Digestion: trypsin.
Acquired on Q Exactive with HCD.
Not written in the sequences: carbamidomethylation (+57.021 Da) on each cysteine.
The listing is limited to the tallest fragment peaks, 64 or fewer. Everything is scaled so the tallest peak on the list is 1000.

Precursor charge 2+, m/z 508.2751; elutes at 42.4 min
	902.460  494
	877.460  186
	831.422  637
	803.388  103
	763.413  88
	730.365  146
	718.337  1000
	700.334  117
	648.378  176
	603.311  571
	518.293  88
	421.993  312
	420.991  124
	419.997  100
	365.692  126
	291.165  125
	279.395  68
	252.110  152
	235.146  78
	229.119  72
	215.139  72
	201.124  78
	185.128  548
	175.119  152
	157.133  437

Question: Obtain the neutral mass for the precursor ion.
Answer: Applying (m/z − 1.00728) × 2 yields 1014.536 Da.

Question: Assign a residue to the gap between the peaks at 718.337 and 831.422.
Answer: Spacing 113.085 -> leucine or isoleucine (L/I), residue mass 113.084.

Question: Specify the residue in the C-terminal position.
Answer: It is lysine (K).

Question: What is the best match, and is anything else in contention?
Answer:
1) IAIDGPSASGK (99%)

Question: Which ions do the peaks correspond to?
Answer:
718.337 y_8
831.422 y_9
603.311 y_7
185.128 b_2
902.460 y_10
157.133 a_2
291.165 y_3
700.334 y_8-H2O
201.124 ID-CO internal
229.119 ID internal

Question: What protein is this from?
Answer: Cytidylate kinase (cmk, O67907), residues 3 to 13.

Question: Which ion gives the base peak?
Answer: Peak at m/z 718.337, assigned y_8: the last 8 residues (DGPSASGK), charge 1+.

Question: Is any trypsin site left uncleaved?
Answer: No site was missed.